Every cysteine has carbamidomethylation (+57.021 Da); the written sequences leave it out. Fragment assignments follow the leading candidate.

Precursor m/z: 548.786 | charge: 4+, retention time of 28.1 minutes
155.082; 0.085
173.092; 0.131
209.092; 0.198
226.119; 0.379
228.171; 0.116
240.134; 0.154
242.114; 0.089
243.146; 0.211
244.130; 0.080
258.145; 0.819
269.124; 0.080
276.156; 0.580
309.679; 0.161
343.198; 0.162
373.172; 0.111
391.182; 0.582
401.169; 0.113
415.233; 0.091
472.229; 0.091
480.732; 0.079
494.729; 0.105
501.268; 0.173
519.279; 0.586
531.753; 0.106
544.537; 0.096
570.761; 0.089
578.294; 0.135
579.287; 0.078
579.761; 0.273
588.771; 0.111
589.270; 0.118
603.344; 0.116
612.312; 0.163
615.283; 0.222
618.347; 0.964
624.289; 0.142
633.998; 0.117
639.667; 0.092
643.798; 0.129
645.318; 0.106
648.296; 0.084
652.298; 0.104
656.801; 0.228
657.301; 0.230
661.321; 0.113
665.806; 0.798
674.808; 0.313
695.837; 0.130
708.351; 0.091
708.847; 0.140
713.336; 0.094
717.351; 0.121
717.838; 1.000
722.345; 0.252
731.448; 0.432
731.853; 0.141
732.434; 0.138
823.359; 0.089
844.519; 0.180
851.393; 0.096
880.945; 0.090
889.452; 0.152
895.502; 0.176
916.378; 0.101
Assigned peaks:
276.156 → y2 +EK
391.182 → y3 +D
519.279 → y4 +K
618.347 → y5 +V
309.679 → y5^2
844.519 → y7 +LI
889.452 → y16^2
173.092 → b2 +AT
415.233 → b4 +NK
578.294 → b5 +Y
851.393 → b8 +GTD
494.729 → b9^2 +H
588.771 → b11^2 +TS
624.289 → b12^2 +A
674.808 → b13^2 +T
639.667 → b18^3
258.145 → y2-18
373.172 → y3-18
501.268 → y4-18
880.945 → y16-17^2
155.082 → b2-18
269.124 → b3-18
579.761 → b11-18^2
615.283 → b12-18^2
665.806 → b13-18^2
722.345 → b14-18^2
544.537 → precursor-17^4
228.171 → internal VK
243.146 → internal NK
244.130 → internal KD
343.198 → internal VKD
589.270 → b11^2 13C
Suggested sequence: ATNKYGTDHTSATLIVKDEK - 0.99
Molecular formula: C94H154N26O34 | Theoretical neutral mass: 2191.1121 Da | Explained intensity: 60% | Cleavages seen: 12 of 19 | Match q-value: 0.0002 | Neutral mass: 2191.115 Da | Order not fixed by the main ion series: A1-T2, N3-K4, G6-D8, T10-S11, E19-K20

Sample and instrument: This one is from Sus scrofa domesticus. Experimental condition: material: decellularized heart extracellular matrix hydrogel. Protease: trypsin. Mass spectrometer: Q Exactive HF. Fragmentation method: HCD.